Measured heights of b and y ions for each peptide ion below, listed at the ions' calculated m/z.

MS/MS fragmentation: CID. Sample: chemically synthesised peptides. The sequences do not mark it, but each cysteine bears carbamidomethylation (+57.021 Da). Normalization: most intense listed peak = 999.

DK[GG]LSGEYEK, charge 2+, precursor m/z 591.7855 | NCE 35
276.155   30 (y2); 313.145   40 (y5++); 356.661   40 (y6++); 358.172   250 (b2); 439.219   140 (y3);
454.211   40 (b7++); 471.256   440 (b3); 534.272   360 (y8++); 558.288   110 (b4); 568.261   30 (y4);
615.310   20 (b5); 625.283   280 (y5); 712.315   919 (y6); 744.352   70 (b6); 825.399   999 (y7);
907.416   40 (b7); 1036.458   100 (b8)

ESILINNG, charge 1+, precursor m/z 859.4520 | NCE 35
304.125   123 (y3); 330.166   123 (b3); 417.209   446 (y4); 443.250   507 (b4); 530.293   461 (y5);
556.334   999 (b5); 643.377   323 (y6); 670.377   476 (b6); 730.409   46 (y7); 784.420   630 (b7)

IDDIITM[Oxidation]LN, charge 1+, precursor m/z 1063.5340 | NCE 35
393.180   20 (y3); 457.229   50 (b4); 494.228   150 (y4); 570.313   40 (b5); 607.312   80 (y5);
671.361   30 (b6); 720.396   20 (y6); 818.396   450 (b7); 835.423   40 (y7); 931.480   999 (b8);
950.450   30 (y8)

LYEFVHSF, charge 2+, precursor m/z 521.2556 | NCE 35
166.086   20 (y1); 277.155   320 (b2); 383.182   40 (y6++); 395.200   30 (b6++); 438.716   60 (b7++);
464.714   30 (y7++); 765.357   999 (y6); 876.425   50 (b7); 928.420   40 (y7)

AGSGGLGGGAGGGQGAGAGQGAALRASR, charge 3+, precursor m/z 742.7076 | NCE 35
443.225   20 (b6); 557.268   20 (b8); 557.807   10 (y12++); 593.326   10 (y13++); 621.837   40 (y14++);
685.326   30 (b10); 714.377   40 (y16++); 771.398   320 (y18++); 806.917   110 (y19++); 835.427   180 (y20++);
863.938   340 (y21++); 892.449   999 (y22++); 948.991   110 (y23++); 977.502   70 (y24++); 1006.012   30 (y25++);
1049.528   10 (y26++)

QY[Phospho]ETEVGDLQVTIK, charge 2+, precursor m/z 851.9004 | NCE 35
260.197   20 (y2); 361.245   100 (y3); 372.096   50 (b2); 408.745   20 (y7++); 460.313   130 (y4);
486.790   20 (y9++); 501.138   60 (b3); 551.311   20 (y10++); 588.372   120 (y5); 601.835   50 (y11++);
602.186   80 (b4); 666.356   10 (y12++); 701.456   180 (y6); 731.228   170 (b5); 816.483   210 (y7);
830.297   300 (b6); 873.504   999 (y8); 887.318   40 (b7); 972.572   539 (y9); 1002.345   50 (b8);
1101.615   150 (y10); 1115.429   40 (b9); 1202.663   130 (y11); 1243.488   40 (b10); 1331.705   70 (y12);
1342.556   70 (b11); 1443.604   10 (b12); 1556.688   40 (b13)

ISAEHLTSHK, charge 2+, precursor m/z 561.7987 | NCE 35
201.123   95 (b2); 272.160   12 (b3); 284.172   59 (y2); 326.177   24 (b6++); 361.701   119 (y6++);
371.204   155 (y3); 401.203   119 (b4); 426.222   48 (y7++); 461.741   678 (y8++); 472.251   345 (y4);
488.746   190 (b9++); 505.257   999 (y9++); 538.262   357 (b5); 585.336   238 (y5); 651.346   309 (b6);
722.394   476 (y6); 752.394   166 (b7); 839.426   83 (b8); 851.437   155 (y7); 922.474   190 (y8);
976.485   226 (b9); 1009.506   83 (y9)

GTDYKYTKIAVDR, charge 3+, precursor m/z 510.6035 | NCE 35
159.076   30 (b2); 175.119   150 (y1); 230.629   30 (y4++); 274.103   40 (b3); 283.134   20 (b5++);
287.171   160 (y5++); 290.146   40 (y2); 351.219   80 (y6++); 364.666   10 (b6++); 389.214   360 (y3);
401.743   60 (y7++); 415.190   30 (b7++); 437.167   70 (b4); 460.251   999 (y4); 479.237   110 (b8++);
483.274   230 (y8++); 535.779   180 (b9++); 547.322   190 (y9++); 565.262   30 (b5); 571.298   110 (b10++);
573.336   689 (y5); 620.832   40 (b11++); 628.854   330 (y10++); 678.346   220 (b12++); 686.367   869 (y11++);
701.430   60 (y6); 728.325   50 (b6); 736.891   10 (y12++); 802.478   40 (y7); 829.373   140 (b7);
957.468   140 (b8); 965.541   30 (y8)

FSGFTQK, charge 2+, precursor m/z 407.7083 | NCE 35
147.113   20 (y1); 235.108   340 (b2); 275.171   10 (y2); 292.129   10 (b3); 376.219   70 (y3);
439.198   20 (b4); 523.287   50 (y4); 580.309   999 (y5); 667.341   330 (y6); 668.304   140 (b6)